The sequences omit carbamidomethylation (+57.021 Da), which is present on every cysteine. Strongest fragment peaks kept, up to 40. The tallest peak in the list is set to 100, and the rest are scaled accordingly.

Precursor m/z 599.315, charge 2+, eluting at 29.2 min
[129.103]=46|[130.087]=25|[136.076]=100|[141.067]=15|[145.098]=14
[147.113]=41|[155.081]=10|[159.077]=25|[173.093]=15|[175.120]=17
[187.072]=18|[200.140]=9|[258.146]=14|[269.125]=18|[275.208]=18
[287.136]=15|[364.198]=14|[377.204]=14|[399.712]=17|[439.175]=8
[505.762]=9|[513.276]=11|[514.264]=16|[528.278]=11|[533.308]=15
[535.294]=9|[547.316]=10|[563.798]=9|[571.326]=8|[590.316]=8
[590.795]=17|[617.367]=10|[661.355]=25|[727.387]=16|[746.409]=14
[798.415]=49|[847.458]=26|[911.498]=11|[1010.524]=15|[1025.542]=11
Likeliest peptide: ATNLHNGLTEK [near certain, 99%]
Modified residues: none
Chemical formula: C50H84N16O18
Calculated mass: 1196.6149 Da
Neutral mass: 1196.615 Da
Annotated peaks: y1-H2O = 129.10, y1-NH3 = 130.09, a2 = 145.10, y1 = 147.11, b2-H2O = 155.08, b2 = 173.09, y2-H2O = 258.15, b3-H2O = 269.13, b3 = 287.14, y3 = 377.20, y7++ = 399.71, y9++ = 513.28, y5 = 547.32, y10++ = 563.80, precursor-H2O++ = 590.32, y6 = 661.36, y7 = 798.42, y8 = 911.50, y9 = 1025.54

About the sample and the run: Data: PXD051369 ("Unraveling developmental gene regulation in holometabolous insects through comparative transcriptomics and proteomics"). Sample: Bombyx mori. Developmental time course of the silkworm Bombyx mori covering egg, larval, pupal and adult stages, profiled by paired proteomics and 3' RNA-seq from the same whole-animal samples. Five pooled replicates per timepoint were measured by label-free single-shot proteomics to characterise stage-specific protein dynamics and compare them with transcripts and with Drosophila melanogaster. The sample: material: whole animal; time: pupa, day 3 post-pupation; stage: pupa. Protein digestion was performed with trypsin. Instrument: Orbitrap Exploris 480 (fragmentation by HCD).